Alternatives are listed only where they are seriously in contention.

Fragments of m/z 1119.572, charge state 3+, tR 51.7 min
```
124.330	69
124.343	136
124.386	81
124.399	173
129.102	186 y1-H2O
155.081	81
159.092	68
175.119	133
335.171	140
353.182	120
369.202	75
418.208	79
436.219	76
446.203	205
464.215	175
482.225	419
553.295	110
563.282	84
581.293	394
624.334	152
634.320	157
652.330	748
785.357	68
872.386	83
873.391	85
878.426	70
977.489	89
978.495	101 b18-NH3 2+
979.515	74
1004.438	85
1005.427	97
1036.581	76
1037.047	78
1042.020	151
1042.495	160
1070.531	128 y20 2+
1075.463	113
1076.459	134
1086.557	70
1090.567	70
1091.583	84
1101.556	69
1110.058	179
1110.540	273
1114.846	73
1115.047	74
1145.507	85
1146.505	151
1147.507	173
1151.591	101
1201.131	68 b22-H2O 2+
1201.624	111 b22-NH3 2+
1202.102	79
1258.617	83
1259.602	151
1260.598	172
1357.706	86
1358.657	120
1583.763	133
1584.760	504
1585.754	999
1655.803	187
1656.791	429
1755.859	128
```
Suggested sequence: YADLNELLDAVKKDNGGRLADFVFQCTGVGK
Reliability: 0.60
Could also be: another sequence or form - 0.40
Observed mass: 3355.694 Da

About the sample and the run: Organism(s): Akkermansia muciniphila ATCC BAA-835. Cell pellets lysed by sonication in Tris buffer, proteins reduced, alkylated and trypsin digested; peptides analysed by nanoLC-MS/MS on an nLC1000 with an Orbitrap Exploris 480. Experimental condition: strain: MucT (ATCC BAA-835); material: cells; medium: basal medium; treatment: vehicle control; time: 21 h. Proteolysis: trypsin. The instrument in this experiment was Orbitrap Exploris 480; ions were fragmented by HCD.